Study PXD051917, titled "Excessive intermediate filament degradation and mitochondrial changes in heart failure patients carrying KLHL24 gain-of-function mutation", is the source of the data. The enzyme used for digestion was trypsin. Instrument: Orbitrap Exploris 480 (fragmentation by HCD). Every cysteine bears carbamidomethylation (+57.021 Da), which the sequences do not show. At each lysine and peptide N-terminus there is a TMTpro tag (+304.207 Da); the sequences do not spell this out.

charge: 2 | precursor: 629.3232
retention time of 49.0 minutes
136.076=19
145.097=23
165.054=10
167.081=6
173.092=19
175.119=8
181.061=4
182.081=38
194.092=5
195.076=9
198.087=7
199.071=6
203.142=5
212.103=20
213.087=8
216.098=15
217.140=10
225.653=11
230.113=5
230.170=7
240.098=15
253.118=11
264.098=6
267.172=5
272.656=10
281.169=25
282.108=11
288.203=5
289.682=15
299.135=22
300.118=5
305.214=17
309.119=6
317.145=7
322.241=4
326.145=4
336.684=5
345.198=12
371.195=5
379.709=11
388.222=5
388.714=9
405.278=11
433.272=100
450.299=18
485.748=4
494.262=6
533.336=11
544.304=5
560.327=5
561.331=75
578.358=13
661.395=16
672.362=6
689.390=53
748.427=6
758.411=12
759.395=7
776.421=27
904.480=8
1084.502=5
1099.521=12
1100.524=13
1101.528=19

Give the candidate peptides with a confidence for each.
QQQSQTAY (99%)

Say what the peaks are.
Y immonium 136.076, internal TA-CO 145.097, internal TA 173.092, y1 182.081, internal QS-H2O 198.087, internal QT-H2O 212.103, internal QS 216.098, internal QT 230.113, y2 253.118, internal SQT-H2O 299.135, whole tag 305.214, internal SQT 317.145, a1 405.278, b1 433.272, a2 533.336, b2-NH3 544.304, b2 561.331, a3 661.395, b3-NH3 672.362, b3 689.390, a4 748.427, b4-H2O 758.411, b4-NH3 759.395, b4 776.421, b5 904.480

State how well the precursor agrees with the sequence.
A theoretical m/z of 629.3234 puts the error at -0.3 ppm.